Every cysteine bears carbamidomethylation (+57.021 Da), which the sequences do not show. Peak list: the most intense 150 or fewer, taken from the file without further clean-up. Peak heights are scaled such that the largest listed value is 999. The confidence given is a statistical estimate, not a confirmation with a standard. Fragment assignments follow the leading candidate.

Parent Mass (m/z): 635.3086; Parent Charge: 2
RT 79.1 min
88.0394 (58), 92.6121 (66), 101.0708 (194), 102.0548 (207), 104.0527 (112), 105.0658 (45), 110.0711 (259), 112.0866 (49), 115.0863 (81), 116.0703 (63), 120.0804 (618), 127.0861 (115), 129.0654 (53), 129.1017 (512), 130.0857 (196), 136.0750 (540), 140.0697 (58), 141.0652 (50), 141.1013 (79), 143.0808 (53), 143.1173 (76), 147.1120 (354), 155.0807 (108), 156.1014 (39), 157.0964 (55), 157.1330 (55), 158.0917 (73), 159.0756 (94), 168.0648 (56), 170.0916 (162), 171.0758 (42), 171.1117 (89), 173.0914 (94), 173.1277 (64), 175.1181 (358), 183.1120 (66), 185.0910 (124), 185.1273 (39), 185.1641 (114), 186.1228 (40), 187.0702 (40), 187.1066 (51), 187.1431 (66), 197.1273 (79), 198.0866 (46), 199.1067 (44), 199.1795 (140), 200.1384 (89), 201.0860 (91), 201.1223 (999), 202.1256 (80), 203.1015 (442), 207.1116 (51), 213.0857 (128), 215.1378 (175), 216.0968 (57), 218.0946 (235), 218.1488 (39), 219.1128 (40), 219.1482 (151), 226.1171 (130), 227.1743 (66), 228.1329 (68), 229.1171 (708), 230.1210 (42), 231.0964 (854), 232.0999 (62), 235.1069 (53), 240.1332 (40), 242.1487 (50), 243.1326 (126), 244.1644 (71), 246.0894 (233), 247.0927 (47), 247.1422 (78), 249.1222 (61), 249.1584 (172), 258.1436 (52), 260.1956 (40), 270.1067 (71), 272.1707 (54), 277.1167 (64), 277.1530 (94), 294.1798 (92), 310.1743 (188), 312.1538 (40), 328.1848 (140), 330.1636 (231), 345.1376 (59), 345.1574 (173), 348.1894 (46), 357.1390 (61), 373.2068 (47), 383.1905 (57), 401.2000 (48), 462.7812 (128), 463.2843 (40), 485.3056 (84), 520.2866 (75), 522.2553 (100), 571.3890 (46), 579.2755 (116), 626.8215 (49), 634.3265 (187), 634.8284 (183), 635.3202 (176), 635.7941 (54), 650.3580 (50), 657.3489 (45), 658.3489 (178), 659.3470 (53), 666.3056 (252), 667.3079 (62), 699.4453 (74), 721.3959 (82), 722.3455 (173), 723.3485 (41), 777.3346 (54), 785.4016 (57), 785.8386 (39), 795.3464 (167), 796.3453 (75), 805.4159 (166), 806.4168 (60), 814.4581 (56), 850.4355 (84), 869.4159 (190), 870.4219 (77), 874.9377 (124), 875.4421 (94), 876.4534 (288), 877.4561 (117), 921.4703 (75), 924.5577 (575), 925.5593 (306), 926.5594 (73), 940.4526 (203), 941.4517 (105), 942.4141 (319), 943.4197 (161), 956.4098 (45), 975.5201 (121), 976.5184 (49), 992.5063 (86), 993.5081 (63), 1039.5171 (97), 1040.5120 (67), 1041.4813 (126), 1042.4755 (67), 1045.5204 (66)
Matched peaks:
| m/z | ion |
|---|---|
| 147.1120 | y1 |
| 310.1743 | y2 |
| 522.2553 | y4 |
| 579.2755 | y5 |
| 666.3056 | y6 |
| 795.3464 | y7 |
| 942.4141 | y8 |
| 1041.4813 | y9 |
| 229.1171 | b2 |
| 328.1848 | b3 |
| 129.1017 | y1-H2O |
| 130.0857 | y1-NH3 |
| 777.3346 | y7-H2O |
| 88.0394 | a1 |
| 201.1223 | a2 |
| 270.1067 | int GPD |
| 357.1390 | int SGPD |
| 102.0548 | immonium E |
| 120.0804 | immonium F |
| 136.0750 | immonium Y |
| 202.1256 | a2 13C |
| 230.1210 | b2 13C |
| 667.3079 | y6 13C |
| 796.3453 | y7 13C |
| 943.4197 | y8 13C |
| 1042.4755 | y9 13C |
Best hit: DIVFESGPDYK
P(correct): 0.90
Chemical formula: C58H84N12O20; Precursor mass error: +8.0 ppm; Intensity explained: 32%; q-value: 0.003; From protein: Protein-glucosylgalactosylhydroxylysine glucosidase (PGGHG, A0A671WJK1); Residues: 140-150; Precursor neutral mass: 1268.603 Da; Residues the ladder does not order: D1-I2, P8-D9
Likely also present: NMVPQQALVIR (2+), giving y1 175.1181, b2 246.0894, b3 345.1574, y5 571.3890, y6 699.4453, y8 924.5577

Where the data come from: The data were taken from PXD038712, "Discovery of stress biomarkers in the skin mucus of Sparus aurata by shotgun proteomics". Species sampled: Sparus aurata. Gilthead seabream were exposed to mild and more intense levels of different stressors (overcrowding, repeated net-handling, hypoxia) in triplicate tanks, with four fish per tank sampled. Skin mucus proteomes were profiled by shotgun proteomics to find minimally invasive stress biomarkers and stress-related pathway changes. The proteins had been digested by trypsin. Mass spectrometer used: Q Exactive.